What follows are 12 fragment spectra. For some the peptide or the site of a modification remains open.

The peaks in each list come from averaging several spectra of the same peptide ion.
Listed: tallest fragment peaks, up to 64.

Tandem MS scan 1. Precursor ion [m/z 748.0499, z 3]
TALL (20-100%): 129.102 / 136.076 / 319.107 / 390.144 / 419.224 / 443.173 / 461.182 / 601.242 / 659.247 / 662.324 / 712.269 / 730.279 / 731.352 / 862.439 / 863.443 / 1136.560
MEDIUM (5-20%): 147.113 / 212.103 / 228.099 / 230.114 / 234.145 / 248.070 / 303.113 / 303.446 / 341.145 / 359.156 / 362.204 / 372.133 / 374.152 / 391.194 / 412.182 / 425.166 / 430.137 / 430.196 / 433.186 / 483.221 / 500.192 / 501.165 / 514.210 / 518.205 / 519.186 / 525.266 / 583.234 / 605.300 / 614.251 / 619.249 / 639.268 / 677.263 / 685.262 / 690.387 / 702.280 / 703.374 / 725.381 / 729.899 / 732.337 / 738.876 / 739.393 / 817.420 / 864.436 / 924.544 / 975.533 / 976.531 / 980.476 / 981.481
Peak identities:
- y1-H2O, 129.102
- Y immonium, 136.076
- y1, 147.113
- y4, 362.204
- y5, 525.266
- y7, 725.381
Candidate: AAVNNLLNKDYSDVSLYSAGK (0.60)

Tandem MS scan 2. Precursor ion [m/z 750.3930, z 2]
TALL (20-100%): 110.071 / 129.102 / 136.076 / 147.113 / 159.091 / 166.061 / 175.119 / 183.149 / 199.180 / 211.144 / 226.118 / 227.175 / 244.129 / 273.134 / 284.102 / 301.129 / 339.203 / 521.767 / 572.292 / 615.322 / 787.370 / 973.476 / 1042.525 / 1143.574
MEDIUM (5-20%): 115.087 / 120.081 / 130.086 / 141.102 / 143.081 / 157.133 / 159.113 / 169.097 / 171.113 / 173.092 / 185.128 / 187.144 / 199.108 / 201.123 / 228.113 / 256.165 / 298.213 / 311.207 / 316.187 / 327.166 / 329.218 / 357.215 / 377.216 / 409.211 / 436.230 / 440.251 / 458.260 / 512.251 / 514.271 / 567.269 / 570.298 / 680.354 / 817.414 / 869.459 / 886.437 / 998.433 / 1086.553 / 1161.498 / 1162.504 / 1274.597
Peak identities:
- H immonium, 110.071
- a2, 115.087
- F immonium, 120.081
- b2, 143.081
- y1, 175.119
- b3-H2O, 226.118
- b3, 244.129
- int. TIT, 316.187
- int. TPQ, 327.166
- a4, 329.218
- b4-H2O, 339.203
- b4, 357.215
- y6++, 409.211
- y3, 436.230
- b5-H2O, 440.251
- b5, 458.260
- y8++, 521.767
- y4, 567.269
- y9++, 572.292
- y5, 680.354
- y6, 817.414
- y8, 1042.525
- y9, 1143.574
Candidate: AATITPQHLMFNR (0.99)

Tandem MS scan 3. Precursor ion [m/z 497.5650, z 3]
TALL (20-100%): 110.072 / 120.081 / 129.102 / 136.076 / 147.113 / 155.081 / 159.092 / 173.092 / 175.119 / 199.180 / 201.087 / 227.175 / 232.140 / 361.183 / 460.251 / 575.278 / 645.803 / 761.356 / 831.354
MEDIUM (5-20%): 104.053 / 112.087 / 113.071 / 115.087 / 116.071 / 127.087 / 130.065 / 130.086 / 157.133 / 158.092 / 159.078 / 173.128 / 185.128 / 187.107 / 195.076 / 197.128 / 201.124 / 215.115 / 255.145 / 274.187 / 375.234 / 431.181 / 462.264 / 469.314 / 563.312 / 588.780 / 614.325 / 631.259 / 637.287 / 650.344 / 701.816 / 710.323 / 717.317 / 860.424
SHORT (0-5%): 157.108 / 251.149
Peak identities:
- R-NH3 immonium, 112.087
- y1-H2O, 157.108
- y1-NH3, 158.092
- W immonium, 159.092
- a2, 173.092
- y1, 175.119
- b2, 201.087
- y2-NH3, 215.115
- y2, 232.140
- y3, 361.183
- int. NC(+57.02)R, 431.181
- y4, 460.251
- y5, 575.278
- y9++, 588.780
- b5, 631.259
- y10-NH3++, 637.287
- y10++, 645.803
- y11-NH3++, 701.816
- y11++, 710.323
- y6, 761.356
- y7, 860.424
Candidate: AENC(+57.02)RVWDVEGR (0.99)

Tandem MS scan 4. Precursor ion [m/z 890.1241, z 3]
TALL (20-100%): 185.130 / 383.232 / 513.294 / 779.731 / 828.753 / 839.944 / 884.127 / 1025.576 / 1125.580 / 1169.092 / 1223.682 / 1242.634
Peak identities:
- b2, 185.130
- y9++, 513.294
- y22+++, 779.731
- y23+++, 828.753
- y15++, 839.944
- p-H2O+++, 884.127
- y9, 1025.576
- y21++, 1125.580
- y22++, 1169.092
- y11, 1223.682
- y23++, 1242.634
Candidate: ALFSGGEEAKPTEQPTPKAEAKPER (0.85)

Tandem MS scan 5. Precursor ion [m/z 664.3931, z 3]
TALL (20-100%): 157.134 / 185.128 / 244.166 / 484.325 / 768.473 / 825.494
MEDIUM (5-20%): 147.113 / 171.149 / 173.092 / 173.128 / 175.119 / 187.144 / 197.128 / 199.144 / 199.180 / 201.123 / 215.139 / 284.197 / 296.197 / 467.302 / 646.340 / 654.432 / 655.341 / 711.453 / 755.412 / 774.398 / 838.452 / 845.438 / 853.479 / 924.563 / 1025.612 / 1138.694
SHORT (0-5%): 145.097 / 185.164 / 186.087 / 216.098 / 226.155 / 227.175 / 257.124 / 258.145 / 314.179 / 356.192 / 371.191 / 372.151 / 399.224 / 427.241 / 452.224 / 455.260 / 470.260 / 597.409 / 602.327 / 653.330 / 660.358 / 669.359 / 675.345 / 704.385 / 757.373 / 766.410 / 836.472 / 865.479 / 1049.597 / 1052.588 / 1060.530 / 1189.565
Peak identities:
- a2, 157.134
- int. VV-CO, 171.149
- int. TV-CO, 173.128
- y1, 175.119
- b2, 185.128
- int. GQ, 186.087
- int. IT-CO, 187.144
- int. PV, 197.128
- int. VV, 199.144
- int. TV, 201.123
- int. IT, 215.139
- int. AGQ, 257.124
- int. TVG, 258.145
- b3, 284.197
- int. AGQV, 356.192
- int. DAGQ, 372.151
- b4, 399.224
- y4-NH3, 467.302
- b5, 470.260
- y4, 484.325
- y5, 597.409
- y6, 654.432
- b7, 655.341
- y7, 711.453
- y8, 768.473
- y9, 825.494
- b9, 853.479
- y10, 924.563
- y11, 1025.612
- b11-H2O, 1049.597
- y12, 1138.694
Candidate: ALVDAGQVVITVGGGGIPVIR (0.99)

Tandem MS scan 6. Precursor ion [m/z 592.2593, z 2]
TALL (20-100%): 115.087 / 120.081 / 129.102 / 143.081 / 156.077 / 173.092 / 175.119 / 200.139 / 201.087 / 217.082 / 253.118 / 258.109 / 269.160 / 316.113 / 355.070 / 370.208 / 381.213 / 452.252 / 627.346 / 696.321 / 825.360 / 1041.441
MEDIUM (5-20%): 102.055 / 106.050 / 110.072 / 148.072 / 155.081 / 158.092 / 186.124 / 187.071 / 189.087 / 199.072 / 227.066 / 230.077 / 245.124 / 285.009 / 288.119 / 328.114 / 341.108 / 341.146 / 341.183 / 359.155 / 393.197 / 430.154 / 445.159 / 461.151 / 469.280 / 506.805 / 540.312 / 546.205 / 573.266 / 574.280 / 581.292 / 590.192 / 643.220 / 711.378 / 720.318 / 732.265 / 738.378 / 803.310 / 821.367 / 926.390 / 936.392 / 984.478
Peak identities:
- E immonium, 102.055
- y1, 106.050
- a2, 115.087
- F immonium, 120.081
- b2, 143.081
- y2, 253.118
- b3, 258.109
- int. ADT, 288.119
- int. DEA, 316.113
- b4-H2O, 341.146
- b4, 359.155
- y3, 381.213
- int. EDEA, 445.159
- y4, 452.252
- int. DTED, 461.151
- y5, 581.292
- y6, 696.321
- b7, 732.265
- b8, 803.310
- y7, 825.360
- y9, 1041.441
Candidate: AADTEDEAKFS (0.99)

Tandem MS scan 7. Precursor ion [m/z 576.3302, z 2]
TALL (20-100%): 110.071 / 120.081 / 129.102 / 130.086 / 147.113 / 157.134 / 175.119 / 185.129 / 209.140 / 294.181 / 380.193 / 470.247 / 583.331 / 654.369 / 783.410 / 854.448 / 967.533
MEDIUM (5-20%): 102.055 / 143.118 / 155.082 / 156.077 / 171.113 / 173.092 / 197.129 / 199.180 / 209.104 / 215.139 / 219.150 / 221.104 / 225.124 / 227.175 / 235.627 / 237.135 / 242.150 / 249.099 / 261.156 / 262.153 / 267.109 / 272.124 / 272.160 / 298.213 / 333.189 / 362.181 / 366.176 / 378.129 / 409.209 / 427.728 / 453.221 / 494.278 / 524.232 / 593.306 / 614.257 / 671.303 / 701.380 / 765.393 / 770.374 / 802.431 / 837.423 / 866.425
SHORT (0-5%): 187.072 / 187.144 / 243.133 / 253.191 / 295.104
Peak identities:
- E immonium, 102.055
- H immonium, 110.071
- a2, 157.134
- y1, 175.119
- b2, 185.129
- int. LL-CO, 199.180
- int. HA, 209.104
- int. LL, 227.175
- y2, 262.153
- int. AEA, 272.124
- b3, 298.213
- y3, 333.189
- y8++, 427.728
- y4-NH3, 453.221
- y4, 470.247
- y5, 583.331
- y6, 654.369
- y7, 783.410
- y8-NH3, 837.423
- y8, 854.448
- y9, 967.533
Candidate: ALLAEALHASR (0.99)

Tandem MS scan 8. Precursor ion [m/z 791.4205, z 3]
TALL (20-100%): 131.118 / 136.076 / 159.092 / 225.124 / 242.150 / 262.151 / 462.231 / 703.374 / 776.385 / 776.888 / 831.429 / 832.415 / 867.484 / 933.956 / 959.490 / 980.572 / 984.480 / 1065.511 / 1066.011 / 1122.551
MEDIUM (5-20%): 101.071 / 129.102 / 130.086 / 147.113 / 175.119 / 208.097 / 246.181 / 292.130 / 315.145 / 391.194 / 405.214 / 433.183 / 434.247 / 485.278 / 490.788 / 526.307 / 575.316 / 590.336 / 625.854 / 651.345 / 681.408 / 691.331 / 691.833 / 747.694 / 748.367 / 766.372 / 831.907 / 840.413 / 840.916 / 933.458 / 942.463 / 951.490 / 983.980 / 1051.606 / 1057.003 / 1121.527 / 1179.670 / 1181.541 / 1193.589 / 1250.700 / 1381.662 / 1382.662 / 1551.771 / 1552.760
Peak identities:
- a2, 101.071
- Y immonium, 136.076
- W immonium, 159.092
- y1, 175.119
- b3, 242.150
- y2, 262.151
- int. YQ, 292.130
- y3, 391.194
- b8++, 434.247
- y4, 462.231
- b5, 485.278
- b9++, 490.788
- b10++, 526.307
- y5, 575.316
- b11++, 590.336
- b12++, 625.854
- b7, 681.408
- y6, 703.374
- y7, 831.429
- b8, 867.484
- y8-NH3, 942.463
- y8, 959.490
- b9, 980.572
- b10, 1051.606
- y9, 1122.551
- b11, 1179.670
- y10, 1193.589
- b12, 1250.700
Candidate: AGLSRPVWIAQAYQQQIAESR (0.99)

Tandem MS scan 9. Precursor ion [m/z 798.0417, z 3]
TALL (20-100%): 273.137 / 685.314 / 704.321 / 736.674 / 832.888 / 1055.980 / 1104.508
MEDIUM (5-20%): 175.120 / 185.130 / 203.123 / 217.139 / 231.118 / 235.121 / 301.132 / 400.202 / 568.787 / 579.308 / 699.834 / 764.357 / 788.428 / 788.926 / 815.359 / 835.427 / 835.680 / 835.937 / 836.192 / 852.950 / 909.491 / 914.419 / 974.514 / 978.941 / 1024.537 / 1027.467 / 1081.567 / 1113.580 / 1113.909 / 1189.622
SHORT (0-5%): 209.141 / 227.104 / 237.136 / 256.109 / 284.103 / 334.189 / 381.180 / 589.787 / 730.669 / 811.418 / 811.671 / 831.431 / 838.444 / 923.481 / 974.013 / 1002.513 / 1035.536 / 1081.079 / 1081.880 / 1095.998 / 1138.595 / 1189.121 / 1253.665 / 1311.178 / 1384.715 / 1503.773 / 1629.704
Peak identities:
- y1, 175.120
- b2, 185.130
- int. PGPE, 381.180
- y9++, 568.787
- y4, 579.308
- y11++, 699.834
- y17+++, 704.321
- y18+++, 736.674
- y12++, 764.357
- y13++, 832.888
- y14++, 914.419
- y15++, 978.941
- y16++, 1027.467
- y17++, 1055.980
- y18-NH3++, 1095.998
- y18++, 1104.508
Candidate: ALPGPEYHEFDRASQDAFWR (0.99)

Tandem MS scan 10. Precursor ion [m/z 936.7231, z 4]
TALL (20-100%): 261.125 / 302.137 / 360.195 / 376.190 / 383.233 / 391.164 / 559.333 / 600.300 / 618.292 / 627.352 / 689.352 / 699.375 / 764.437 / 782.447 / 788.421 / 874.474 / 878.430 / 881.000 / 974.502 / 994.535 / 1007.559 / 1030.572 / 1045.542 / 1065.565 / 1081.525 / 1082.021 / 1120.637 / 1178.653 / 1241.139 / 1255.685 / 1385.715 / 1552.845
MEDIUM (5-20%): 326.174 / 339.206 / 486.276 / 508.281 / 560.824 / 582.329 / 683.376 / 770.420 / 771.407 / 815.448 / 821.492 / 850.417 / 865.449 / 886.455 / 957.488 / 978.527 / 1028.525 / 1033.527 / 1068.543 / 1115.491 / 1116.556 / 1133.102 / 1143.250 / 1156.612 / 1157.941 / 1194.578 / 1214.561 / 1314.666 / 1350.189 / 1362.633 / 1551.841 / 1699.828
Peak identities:
- int. PVE, 326.174
- int. PQI, 339.206
- int. PQIF, 486.276
- b11++, 560.824
- b6, 582.329
- b7, 683.376
- y6, 689.352
- b8-H2O, 764.437
- y7-H2O, 770.420
- y7-NH3, 771.407
- b8, 782.447
- y7, 788.421
- y15++, 850.417
- y8-NH3, 957.488
- y8, 974.502
- b18++, 994.535
- b10, 1007.559
- y9-NH3, 1028.525
- y9, 1045.542
- y10, 1116.556
- b11, 1120.637
- b21++, 1133.102
- b23++, 1241.139
- b24++, 1314.666
- b25++, 1350.189
- b26++, 1385.715
- y15, 1699.828
Candidate: AGKPVETVPQIFVDQQHIGGYTDFAAWVKENLDA (0.90)

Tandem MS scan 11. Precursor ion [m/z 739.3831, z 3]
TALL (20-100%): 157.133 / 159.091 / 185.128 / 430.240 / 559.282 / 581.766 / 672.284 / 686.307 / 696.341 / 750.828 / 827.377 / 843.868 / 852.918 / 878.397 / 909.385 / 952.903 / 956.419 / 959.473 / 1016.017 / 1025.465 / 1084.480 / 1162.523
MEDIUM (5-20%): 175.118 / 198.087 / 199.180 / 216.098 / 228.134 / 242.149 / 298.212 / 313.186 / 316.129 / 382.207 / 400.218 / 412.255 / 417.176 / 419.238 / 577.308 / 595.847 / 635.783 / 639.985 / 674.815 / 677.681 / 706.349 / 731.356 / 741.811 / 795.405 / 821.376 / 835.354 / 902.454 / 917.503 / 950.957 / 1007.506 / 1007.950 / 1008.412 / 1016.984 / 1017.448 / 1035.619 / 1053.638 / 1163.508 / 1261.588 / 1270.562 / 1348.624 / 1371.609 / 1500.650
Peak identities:
- a2, 157.133
- y1, 175.118
- b2, 185.128
- b3, 298.212
- y3, 419.238
- y5, 577.308
- y10++, 581.766
- y12++, 674.815
- y6, 706.349
- y13++, 731.356
- y14++, 795.405
- y7, 821.376
- y15++, 852.918
- y8, 878.397
- y16++, 902.454
- y17-H2O++, 950.957
- y18-H2O++, 1007.506
- y9, 1025.465
- y10, 1162.523
- y10 isotope, 1163.508
- y11, 1261.588
- y12, 1348.624
Candidate: ALLN(+0.98)VDKLSVHFGDESAPFR (0.99)

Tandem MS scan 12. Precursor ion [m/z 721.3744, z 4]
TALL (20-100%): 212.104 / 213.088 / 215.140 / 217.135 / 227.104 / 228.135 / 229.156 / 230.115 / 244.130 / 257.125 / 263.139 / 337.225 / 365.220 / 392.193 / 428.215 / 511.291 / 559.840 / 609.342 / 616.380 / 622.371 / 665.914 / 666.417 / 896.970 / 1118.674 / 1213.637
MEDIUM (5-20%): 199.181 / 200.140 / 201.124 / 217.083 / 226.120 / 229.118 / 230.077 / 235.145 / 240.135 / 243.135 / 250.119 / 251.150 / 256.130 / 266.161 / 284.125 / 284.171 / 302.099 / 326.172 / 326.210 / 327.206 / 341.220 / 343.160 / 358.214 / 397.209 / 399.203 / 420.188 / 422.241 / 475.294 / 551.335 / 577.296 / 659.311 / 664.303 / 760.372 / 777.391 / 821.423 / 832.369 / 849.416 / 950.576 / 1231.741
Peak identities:
- int. PAS, 256.130
- b3, 257.125
- y2-H2O, 266.161
- y2, 284.171
- int. ADD, 302.099
- y9+++, 341.220
- int. PFI, 358.214
- a4, 392.193
- b4, 420.188
- y10-NH3++, 551.335
- y10++, 559.840
- y11++, 616.380
- y5, 622.371
- int. PFIADD, 659.311
- b6, 664.303
- y12++, 665.914
- y12++ isotope, 666.417
- b7-NH3, 760.372
- b7, 777.391
- y8, 950.576
- y10, 1118.674
- y11, 1231.741
Candidate: AANYPFIADDMDN(+0.98)LVLPASLKPLQHK (0.90)

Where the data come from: Organism of origin: Escherichia coli. The peptide ions were fragmented by HCD.